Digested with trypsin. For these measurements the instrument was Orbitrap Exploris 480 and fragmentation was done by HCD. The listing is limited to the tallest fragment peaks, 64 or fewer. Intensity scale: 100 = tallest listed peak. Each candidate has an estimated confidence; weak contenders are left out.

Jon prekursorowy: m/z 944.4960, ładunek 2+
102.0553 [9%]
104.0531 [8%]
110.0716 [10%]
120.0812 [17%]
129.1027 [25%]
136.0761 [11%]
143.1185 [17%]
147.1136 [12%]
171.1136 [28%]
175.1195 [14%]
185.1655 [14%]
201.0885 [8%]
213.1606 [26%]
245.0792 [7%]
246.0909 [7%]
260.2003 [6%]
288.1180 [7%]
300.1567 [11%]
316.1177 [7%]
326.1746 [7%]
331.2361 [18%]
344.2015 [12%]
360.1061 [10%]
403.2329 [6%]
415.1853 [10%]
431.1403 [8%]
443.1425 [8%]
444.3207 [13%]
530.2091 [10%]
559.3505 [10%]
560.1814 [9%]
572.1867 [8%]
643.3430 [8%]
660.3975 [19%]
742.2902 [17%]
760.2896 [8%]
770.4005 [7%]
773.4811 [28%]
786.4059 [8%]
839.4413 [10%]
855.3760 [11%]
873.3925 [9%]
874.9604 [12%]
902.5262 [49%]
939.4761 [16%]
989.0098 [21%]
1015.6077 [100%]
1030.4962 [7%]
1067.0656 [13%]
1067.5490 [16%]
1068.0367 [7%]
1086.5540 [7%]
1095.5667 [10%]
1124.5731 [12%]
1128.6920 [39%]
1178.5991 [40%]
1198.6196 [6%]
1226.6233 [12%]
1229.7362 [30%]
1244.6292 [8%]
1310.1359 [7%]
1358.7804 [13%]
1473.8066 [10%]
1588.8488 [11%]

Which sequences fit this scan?
VAEDDETILELTDIAIK
Conf.: very high, 99%

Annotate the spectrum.
102.0553 (imm(E)); 129.1027 (y1-H2O); 143.1185 (a2); 147.1136 (y1); 171.1136 (b2); 201.0885 (internal-AE); 245.0792 (internal-ED); 260.2003 (y2); 300.1567 (b3); 316.1177 (internal-AED); 331.2361 (y3); 360.1061 (internal-EDD); 415.1853 (b4); 431.1403 (internal-AEDD); 444.3207 (y4); 530.2091 (b5); 559.3505 (y5); 660.3975 (y6); 742.2902 (b7-H2O); 773.4811 (y7); 786.4059 (y14-NH3^2+); 855.3760 (b8-H2O); 873.3925 (b8); 902.5262 (y8); 1015.6077 (y9); 1128.6920 (y10); 1229.7362 (y11); 1358.7804 (y12); 1473.8066 (y13); 1588.8488 (y14)

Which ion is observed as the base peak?
The m/z 1015.6077 peak is y9, meaning the last 9 residues (LELTDIAIK), charge 1+.

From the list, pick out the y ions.
y1, y2, y3, y4, y5, y6, y7, y8, y9, y10, y11, y12, y13 and y14.

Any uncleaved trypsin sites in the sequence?
Missed cleavages: none.

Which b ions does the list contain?
b2, b3, b4, b5 and b8.